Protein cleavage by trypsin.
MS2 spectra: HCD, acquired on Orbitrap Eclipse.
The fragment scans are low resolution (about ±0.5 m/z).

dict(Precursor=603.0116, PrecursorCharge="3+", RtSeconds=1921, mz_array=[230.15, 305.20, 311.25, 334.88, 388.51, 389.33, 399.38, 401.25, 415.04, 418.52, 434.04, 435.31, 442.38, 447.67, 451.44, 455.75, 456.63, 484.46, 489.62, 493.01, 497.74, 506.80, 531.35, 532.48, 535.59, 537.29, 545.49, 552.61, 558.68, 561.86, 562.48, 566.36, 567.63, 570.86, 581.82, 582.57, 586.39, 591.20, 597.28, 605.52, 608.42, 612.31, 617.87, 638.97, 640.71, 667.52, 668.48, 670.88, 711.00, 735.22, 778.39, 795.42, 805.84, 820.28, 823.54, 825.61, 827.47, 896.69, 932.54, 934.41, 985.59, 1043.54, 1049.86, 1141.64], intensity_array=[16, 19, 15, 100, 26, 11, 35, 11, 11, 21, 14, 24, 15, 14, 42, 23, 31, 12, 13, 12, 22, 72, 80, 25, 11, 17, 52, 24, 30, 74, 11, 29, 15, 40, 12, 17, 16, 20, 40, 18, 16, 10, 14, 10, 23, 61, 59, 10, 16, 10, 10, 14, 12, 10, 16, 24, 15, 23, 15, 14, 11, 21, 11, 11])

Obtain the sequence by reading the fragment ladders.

The 3+ precursor ion, m/z 603.0116, has neutral mass 1806.013 Da.

y-ion ladder, read starting at the C-terminus, from H2O plus a proton (19.018):
y1 451.44: +432.42 = K(+304.21)
y2 566.36: +114.92 = D
y3 667.52: +101.16 = T
y4 795.42: +127.90 = Q
y5 896.69: +101.27 = T
End of the y ladder to MH+: 910.33 = residues not identified by this step

b series, N-terminal residue first, counted from a proton (1.007):
b1 418.52: +417.51 = L/I with the terminal +304.21
b2 531.35: +112.83 = L/I

From b 531.35, y 896.69 and the neutral mass: 379.99 = residues not identified by this step

Together the steps give [TMTpro]-LL(379.99 Da)TQTDK[TMTpro], with each open stretch written as its mass. L stands for leucine or isoleucine, which have the same mass.

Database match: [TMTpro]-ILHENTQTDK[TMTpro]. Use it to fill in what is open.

379.99: HEN, 380.144 by calculation
Its calculated mass is 1806.013 Da, and the precursor gives 1806.013.

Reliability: 99%
Explained peaks: b(3)++ at 334.88, b(4)++ at 399.38, b(1) at 418.52, y(1) at 451.44, b(5)++ at 456.63, b(6)++ at 506.80, b(2) at 531.35, b(2) iso1 at 532.48, y(2) at 566.36, p-H2O+++ at 597.28, y(8)++ at 638.97, y(3) at 667.52, y(4) at 795.42, y(5) at 896.69